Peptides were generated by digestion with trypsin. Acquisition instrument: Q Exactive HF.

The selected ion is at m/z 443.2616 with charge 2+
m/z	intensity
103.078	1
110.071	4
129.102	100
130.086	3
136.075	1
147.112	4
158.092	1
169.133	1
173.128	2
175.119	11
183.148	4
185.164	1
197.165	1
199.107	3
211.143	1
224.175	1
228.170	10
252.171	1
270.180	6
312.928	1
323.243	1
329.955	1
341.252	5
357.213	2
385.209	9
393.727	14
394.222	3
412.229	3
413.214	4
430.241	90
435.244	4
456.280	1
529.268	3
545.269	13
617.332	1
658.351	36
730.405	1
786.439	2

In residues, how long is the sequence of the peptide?
Residue count: 8.

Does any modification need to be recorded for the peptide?
No, none to report.

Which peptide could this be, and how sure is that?
VKLDPTGR
How sure: 99%

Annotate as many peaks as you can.
158.092	y1-NH3
175.119	y1
199.107	int PT
211.143	b2-NH3
228.170	b2
323.243	b3-H2O
341.252	b3
357.213	int KLD
385.209	y7-NH3++
393.727	y7++
412.229	y4-H2O
413.214	y4-NH3
430.241	y4
456.280	b4
545.269	y5
658.351	y6
786.439	y7

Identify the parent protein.
Alpha-mannosidase 2C1 (MAN2C1, Q9NTJ4), residues 696 to 703.

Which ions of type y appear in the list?
y1, y4, y5, y6 and y7.